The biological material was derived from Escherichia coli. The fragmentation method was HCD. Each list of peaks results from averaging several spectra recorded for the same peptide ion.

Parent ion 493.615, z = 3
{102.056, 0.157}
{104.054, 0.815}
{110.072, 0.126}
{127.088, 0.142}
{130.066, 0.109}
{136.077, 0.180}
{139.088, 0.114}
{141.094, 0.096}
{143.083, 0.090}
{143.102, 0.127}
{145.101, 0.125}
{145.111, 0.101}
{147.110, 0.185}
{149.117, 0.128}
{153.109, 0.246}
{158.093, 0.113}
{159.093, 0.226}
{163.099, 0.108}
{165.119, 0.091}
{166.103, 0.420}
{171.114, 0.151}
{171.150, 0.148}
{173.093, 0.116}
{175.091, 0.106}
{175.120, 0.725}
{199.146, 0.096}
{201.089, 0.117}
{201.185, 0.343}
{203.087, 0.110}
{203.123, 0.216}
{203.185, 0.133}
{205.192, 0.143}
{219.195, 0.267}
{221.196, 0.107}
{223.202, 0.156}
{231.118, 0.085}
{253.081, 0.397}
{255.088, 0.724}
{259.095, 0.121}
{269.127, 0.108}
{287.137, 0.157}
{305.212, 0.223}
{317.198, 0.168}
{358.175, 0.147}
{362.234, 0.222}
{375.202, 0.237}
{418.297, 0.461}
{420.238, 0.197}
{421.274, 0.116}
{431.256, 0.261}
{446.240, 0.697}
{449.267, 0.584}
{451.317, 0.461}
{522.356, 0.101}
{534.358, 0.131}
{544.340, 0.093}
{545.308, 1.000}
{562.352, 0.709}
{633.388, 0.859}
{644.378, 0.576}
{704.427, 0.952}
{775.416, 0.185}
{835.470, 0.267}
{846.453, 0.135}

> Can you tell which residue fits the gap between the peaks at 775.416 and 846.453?
A residue mass of 71.037, that of alanine (A), matches the observed gap of 71.037.

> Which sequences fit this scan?
(+304.21)-GSLAAMVVAAER
Match confidence: near certain, 99%

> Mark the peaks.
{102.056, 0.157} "imm(E)"
{104.054, 0.815} "imm(M)"
{110.072, 0.126} "n/a"
{127.088, 0.142} "n/a"
{130.066, 0.109} "n/a"
{136.077, 0.180} "n/a"
{139.088, 0.114} "n/a"
{141.094, 0.096} "n/a"
{143.083, 0.090} "int(AA)"
{143.102, 0.127} "n/a"
{145.101, 0.125} "n/a"
{145.111, 0.101} "n/a"
{147.110, 0.185} "n/a"
{149.117, 0.128} "n/a"
{153.109, 0.246} "n/a"
{158.093, 0.113} "y1-NH3+"
{159.093, 0.226} "n/a"
{163.099, 0.108} "n/a"
{165.119, 0.091} "n/a"
{166.103, 0.420} "n/a"
{171.114, 0.151} "int(VA)"
{171.150, 0.148} "int(VV-CO)"
{173.093, 0.116} "int(AE-CO)"
{175.091, 0.106} "int(AM-CO)"
{175.120, 0.725} "y1+"
{199.146, 0.096} "int(VV)"
{201.089, 0.117} "int(AE)"
{201.185, 0.343} "n/a"
{203.087, 0.110} "int(AM)"
{203.123, 0.216} "int(MV-CO)"
{203.185, 0.133} "n/a"
{205.192, 0.143} "n/a"
{219.195, 0.267} "n/a"
{221.196, 0.107} "n/a"
{223.202, 0.156} "n/a"
{231.118, 0.085} "int(MV)"
{253.081, 0.397} "n/a"
{255.088, 0.724} "n/a"
{259.095, 0.121} "n/a"
{269.127, 0.108} "n/a"
{287.137, 0.157} "y2-NH3+"
{305.212, 0.223} "intact tag"
{317.198, 0.168} "n/a"
{358.175, 0.147} "y3-NH3+"
{362.234, 0.222} "b1+"
{375.202, 0.237} "y3+"
{418.297, 0.461} "n/a"
{420.238, 0.197} "n/a"
{421.274, 0.116} "a2+"
{431.256, 0.261} "b2-H2O+"
{446.240, 0.697} "y4+"
{449.267, 0.584} "b2+"
{451.317, 0.461} "n/a"
{522.356, 0.101} "n/a"
{534.358, 0.131} "a3+"
{544.340, 0.093} "b3-H2O+"
{545.308, 1.000} "y5+"
{562.352, 0.709} "b3+"
{633.388, 0.859} "b4+"
{644.378, 0.576} "y6+"
{704.427, 0.952} "b5+"
{775.416, 0.185} "y7+"
{835.470, 0.267} "b6+"
{846.453, 0.135} "y8+"

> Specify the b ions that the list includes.
b1, b2, b3, b4, b5 and b6.

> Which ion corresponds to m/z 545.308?
Peak m/z 545.308 -> y5+: the last 5 residues (VAAER), charge 1+.

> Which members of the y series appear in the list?
y1, y3, y4, y5, y6, y7 and y8.